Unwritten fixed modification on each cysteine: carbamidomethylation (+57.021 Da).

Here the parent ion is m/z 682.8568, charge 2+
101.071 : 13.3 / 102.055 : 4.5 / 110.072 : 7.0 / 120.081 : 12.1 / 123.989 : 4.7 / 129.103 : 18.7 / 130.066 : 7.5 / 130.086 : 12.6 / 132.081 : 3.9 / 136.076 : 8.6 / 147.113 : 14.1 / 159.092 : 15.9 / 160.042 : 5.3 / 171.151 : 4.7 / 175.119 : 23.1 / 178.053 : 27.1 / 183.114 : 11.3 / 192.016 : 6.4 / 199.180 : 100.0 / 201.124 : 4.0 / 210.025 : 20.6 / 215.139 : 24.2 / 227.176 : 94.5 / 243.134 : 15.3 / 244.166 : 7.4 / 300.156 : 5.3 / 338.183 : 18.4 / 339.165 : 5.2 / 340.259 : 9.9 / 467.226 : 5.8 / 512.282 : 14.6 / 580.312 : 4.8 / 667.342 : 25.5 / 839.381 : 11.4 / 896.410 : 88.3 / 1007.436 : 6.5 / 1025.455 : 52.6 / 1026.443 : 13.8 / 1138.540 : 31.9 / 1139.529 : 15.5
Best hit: LLLEGGDSLEYR - near certain
Modifications: none
Monoisotopic mass: 1363.6983 Da
Intensity explained: 69%
Bonds covered: 8 of 11
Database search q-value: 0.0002
Neutral mass: 1363.699 Da
Annotation:
| m/z | ion |
|---|---|
| 102.055 | Imm-E |
| 136.076 | Imm-Y |
| 175.119 | y1 |
| 183.114 | int SL-H2O |
| 199.180 | a2 |
| 201.124 | int SL |
| 215.139 | int LE-CO |
| 227.176 | b2 |
| 243.134 | int LE |
| 300.156 | int LEG |
| 338.183 | y2 |
| 340.259 | b3 |
| 467.226 | y3 |
| 580.312 | y4 |
| 667.342 | y5 |
| 896.410 | y8 |
| 1007.436 | y9-H2O |
| 1025.455 | y9 |
| 1138.540 | y10 |

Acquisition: The digesting enzyme was trypsin. Instrument = Orbitrap Fusion. Processing: isotope clusters collapsed and converted to charge 1; other peaks left as measured.